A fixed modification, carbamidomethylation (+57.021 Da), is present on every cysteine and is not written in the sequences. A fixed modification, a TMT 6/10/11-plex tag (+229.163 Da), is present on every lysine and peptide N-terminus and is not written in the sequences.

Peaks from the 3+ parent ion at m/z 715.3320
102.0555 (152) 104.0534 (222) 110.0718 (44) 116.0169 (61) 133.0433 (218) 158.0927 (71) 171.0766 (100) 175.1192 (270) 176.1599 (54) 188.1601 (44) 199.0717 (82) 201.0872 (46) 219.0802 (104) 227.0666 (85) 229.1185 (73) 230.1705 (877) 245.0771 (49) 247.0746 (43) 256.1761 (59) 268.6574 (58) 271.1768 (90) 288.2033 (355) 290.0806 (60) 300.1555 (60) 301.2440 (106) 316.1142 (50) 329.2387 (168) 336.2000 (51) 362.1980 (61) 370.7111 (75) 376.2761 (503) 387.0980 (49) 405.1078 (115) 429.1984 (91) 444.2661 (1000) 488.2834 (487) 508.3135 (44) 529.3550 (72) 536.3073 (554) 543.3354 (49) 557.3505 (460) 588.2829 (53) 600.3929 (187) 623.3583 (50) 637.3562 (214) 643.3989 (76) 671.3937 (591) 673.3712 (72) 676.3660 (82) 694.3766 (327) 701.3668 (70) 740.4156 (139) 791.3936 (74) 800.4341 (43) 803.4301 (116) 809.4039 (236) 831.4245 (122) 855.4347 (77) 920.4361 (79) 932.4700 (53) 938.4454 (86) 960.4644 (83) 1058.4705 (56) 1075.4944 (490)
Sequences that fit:
* VDINCEDMEDGTCK [secure, 99%]
Elemental formula: C80[13C]8H144N20[15N]2O33S3
Monoisotopic mass: 2142.9637 Da
Bonds covered: 13 of 13
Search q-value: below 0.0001
Source protein: Filamin-C (Flnc, Q8VHX6)
Taxon: Mus musculus
Precursor neutral mass: 2142.974 Da
Residues the ladder does not order: none
Annotation: imm. E = 102.0555, imm. M = 104.0534, imm. C(cam) = 133.0433, int DM-CO = 219.0802, int ED-H2O = 227.0666, int DI = 229.1185, tag ion = 230.1705, int ED = 245.0771, int DM = 247.0746, y2++ = 268.6574, int CE = 290.0806, a1+ = 301.2440, b1+ = 329.2387, y1+ = 376.2761, int CED-H2O = 387.0980, int CED = 405.1078, b2+ = 444.2661, a3+ = 529.3550, y2+ = 536.3073, b3+ = 557.3505, y3+ = 637.3562, a4+ = 643.3989, b4+ = 671.3937, y4-H2O+ = 676.3660, y4+ = 694.3766, y5-H2O+ = 791.3936, a5+ = 803.4301, y5+ = 809.4039, b5+ = 831.4245, y6-H2O+ = 920.4361, a6+ = 932.4700, y6+ = 938.4454, b6+ = 960.4644, b7-NH3+ = 1058.4705, b7+ = 1075.4944

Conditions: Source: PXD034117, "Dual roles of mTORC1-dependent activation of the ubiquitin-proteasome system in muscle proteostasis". Source species: Mus musculus. Digestion protease: trypsin. The mass spectrometer was Q Exactive HF.